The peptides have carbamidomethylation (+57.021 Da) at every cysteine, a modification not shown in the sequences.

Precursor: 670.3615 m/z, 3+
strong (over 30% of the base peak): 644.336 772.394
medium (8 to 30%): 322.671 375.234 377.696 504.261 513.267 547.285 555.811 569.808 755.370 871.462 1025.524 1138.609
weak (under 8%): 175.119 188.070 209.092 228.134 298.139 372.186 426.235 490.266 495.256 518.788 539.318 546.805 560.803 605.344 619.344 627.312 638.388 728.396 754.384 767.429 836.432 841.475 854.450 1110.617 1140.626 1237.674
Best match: no reliable match
Precursor neutral mass: 2008.063 Da

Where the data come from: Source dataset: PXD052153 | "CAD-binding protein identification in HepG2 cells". Material from Homo sapiens was analysed. Experimental condition: strain: HepG2; material: cell lysate; genotype: stable expression of FLAG-tagged CAD; treatment: pull-down with bait FLAG-CAD; extract: anti-FLAG M2 affinity purification, on-bead tryptic digest. The protein sample was treated with trypsin for digestion. Instrument: Q Exactive (fragmentation by HCD).